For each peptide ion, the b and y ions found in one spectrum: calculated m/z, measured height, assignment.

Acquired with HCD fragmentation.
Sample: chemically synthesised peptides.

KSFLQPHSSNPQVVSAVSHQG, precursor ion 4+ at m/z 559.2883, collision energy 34
(1126.564,40) = b10
(1012.521,10) = b9
(883.463,50) = y9
(838.457,20) = b7
(784.395,170) = y8
(775.410,20) = b14²⁺
(767.374,40) = y15²⁺
(725.875,160) = b13²⁺
(701.398,20) = b6
(685.326,440) = y7
(676.341,509) = b12²⁺
(612.312,140) = b11²⁺
(604.345,70) = b5
(598.294,160) = y6
(563.786,999) = b10²⁺
(554.791,200) = y11²⁺
(527.257,200) = y5
(517.276,10) = b14³⁺
(506.764,30) = b9²⁺
(484.253,30) = b13³⁺
(463.248,40) = b8²⁺
(451.230,40) = b12³⁺
(428.189,250) = y4
(419.732,20) = b7²⁺
(408.544,280) = b11³⁺
(392.701,20) = y8²⁺
(376.193,20) = b10³⁺
(363.203,10) = b3
(351.203,10) = b6²⁺
(343.167,20) = y7²⁺
(341.157,190) = y3
(338.179,20) = b9³⁺
(302.676,10) = b5²⁺
(264.132,20) = y5²⁺
(216.134,20) = b2
(204.098,60) = y2

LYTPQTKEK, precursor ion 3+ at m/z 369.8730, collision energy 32
(730.409,825) = y6
(633.357,456) = y5
(505.298,478) = y4
(416.732,87) = b7²⁺
(416.232,109) = y7²⁺
(404.250,217) = y3
(365.708,999) = y6²⁺
(277.155,65) = b2
(276.155,239) = y2
(147.113,174) = y1

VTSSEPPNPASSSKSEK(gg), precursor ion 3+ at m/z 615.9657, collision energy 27
(1342.660,10) = y12
(1245.607,20) = y11
(1034.511,100) = y9
(937.458,30) = y8
(873.911,40) = y16²⁺
(866.421,230) = y7
(823.387,150) = y15²⁺
(812.378,110) = b8
(779.871,30) = y14²⁺
(779.389,60) = y6
(736.355,20) = y13²⁺
(692.357,30) = y5
(671.833,999) = y12²⁺
(623.307,30) = y11²⁺
(605.325,10) = y4
(601.283,20) = b6
(517.759,130) = y9²⁺
(504.230,50) = b5
(477.230,40) = y3
(433.714,10) = y7²⁺
(390.198,10) = y2
(261.156,40) = y1
(201.123,130) = b2

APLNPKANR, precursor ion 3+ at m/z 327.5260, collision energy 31
(812.474,110) = y7
(699.390,350) = y6
(585.347,999) = y5
(488.294,180) = y4
(455.267,170) = y8²⁺
(406.741,250) = y7²⁺
(360.199,559) = y3
(350.198,310) = y6²⁺
(293.177,639) = y5²⁺
(289.162,60) = y2
(244.651,70) = y4²⁺
(175.119,100) = y1
(169.097,40) = b2

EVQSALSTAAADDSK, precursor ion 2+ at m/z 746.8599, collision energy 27
(1264.602,110) = y13
(1136.543,500) = y12
(1049.511,270) = y11
(978.474,799) = y10
(958.484,10) = b10
(865.390,999) = y9
(778.358,350) = y8
(715.362,30) = b7
(677.310,260) = y7
(632.804,140) = y13²⁺
(628.330,100) = b6
(606.273,300) = y6
(535.236,200) = y5
(515.246,120) = b5
(464.199,130) = y4
(444.209,60) = b4
(357.177,180) = b3
(349.172,80) = y3
(234.145,90) = y2
(229.118,100) = b2
(147.113,20) = y1

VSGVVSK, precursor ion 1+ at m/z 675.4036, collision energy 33
(576.335,180) = y6
(489.303,160) = y5
(442.266,180) = b5
(343.198,999) = b4
(333.213,559) = y3
(244.129,390) = b3
(234.145,519) = y2
(187.108,150) = b2
(147.113,170) = y1

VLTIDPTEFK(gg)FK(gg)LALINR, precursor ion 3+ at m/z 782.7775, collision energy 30
(1477.864,50) = y10
(1330.795,40) = y9
(1088.657,180) = y8
(1067.586,370) = y16²⁺
(1017.063,140) = y15²⁺
(960.521,480) = y14²⁺
(941.589,120) = y7
(903.007,999) = y13²⁺
(854.481,70) = y12²⁺
(803.957,50) = y11²⁺
(739.436,110) = y10²⁺
(699.451,210) = y6
(665.901,30) = y9²⁺
(586.367,240) = y5
(542.318,70) = b5
(515.330,150) = y4
(402.246,110) = y3
(314.207,260) = b3
(289.162,130) = y2
(213.160,330) = b2
(175.119,70) = y1

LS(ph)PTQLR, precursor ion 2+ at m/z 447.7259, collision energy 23
(781.360,110) = y6
(614.362,999) = y5
(517.309,160) = y4
(416.262,60) = y3
(391.184,20) = y6²⁺
(307.685,360) = y5²⁺
(288.203,50) = y2
(281.090,500) = b2
(175.119,50) = y1

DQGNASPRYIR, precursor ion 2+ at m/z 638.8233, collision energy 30
(1102.528,60) = b10
(581.310,999) = y10²⁺
(517.281,20) = y9²⁺
(486.194,10) = b5
(451.266,10) = y3
(431.748,10) = y7²⁺
(301.114,20) = b3
(244.093,40) = b2
(175.119,110) = y1

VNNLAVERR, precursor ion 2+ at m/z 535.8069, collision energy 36
(971.538,60) = y8
(896.495,190) = b8
(857.495,180) = y7
(743.452,140) = y6
(740.394,40) = b7
(630.368,480) = y5
(611.351,30) = b6
(559.331,170) = y4
(512.283,140) = b5
(486.273,749) = y8²⁺
(460.263,100) = y3
(441.246,120) = b4
(429.251,300) = y7²⁺
(372.230,140) = y6²⁺
(331.220,619) = y2
(328.162,679) = b3
(315.688,90) = y5²⁺
(280.169,30) = y4²⁺
(214.119,769) = b2
(175.119,999) = y1

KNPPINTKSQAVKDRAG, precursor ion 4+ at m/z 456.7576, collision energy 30
(931.496,50) = y9
(742.913,200) = y14²⁺
(716.405,50) = y7
(694.386,20) = y13²⁺
(645.368,50) = y6
(637.844,190) = y12²⁺
(590.328,20) = b11²⁺
(580.823,130) = y11²⁺
(565.976,40) = y16³⁺
(550.335,40) = b5
(546.299,170) = y5
(530.299,80) = y10²⁺
(527.962,999) = y15³⁺
(495.611,170) = y14³⁺
(466.251,140) = y9²⁺
(437.251,90) = b4
(418.204,80) = y4
(387.551,30) = y11³⁺
(358.706,10) = y7²⁺
(340.198,60) = b3
(303.178,30) = y3
(273.653,20) = y5²⁺
(243.145,60) = b2

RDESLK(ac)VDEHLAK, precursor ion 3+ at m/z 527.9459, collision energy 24
(1114.537,60) = b9
(981.536,190) = y8
(870.468,60) = b7
(811.431,999) = y7
(771.400,659) = b6
(718.362,789) = b12²⁺
(713.365,170) = y12²⁺
(712.362,859) = y6
(682.844,519) = b11²⁺
(626.302,460) = b10²⁺
(601.294,370) = b5
(597.336,190) = y5
(491.272,460) = y8²⁺
(488.210,220) = b4
(406.219,330) = y7²⁺
(386.203,899) = b6²⁺
(356.685,180) = y6²⁺
(331.234,70) = y3
(299.171,40) = y5²⁺
(218.150,190) = y2
(147.113,280) = y1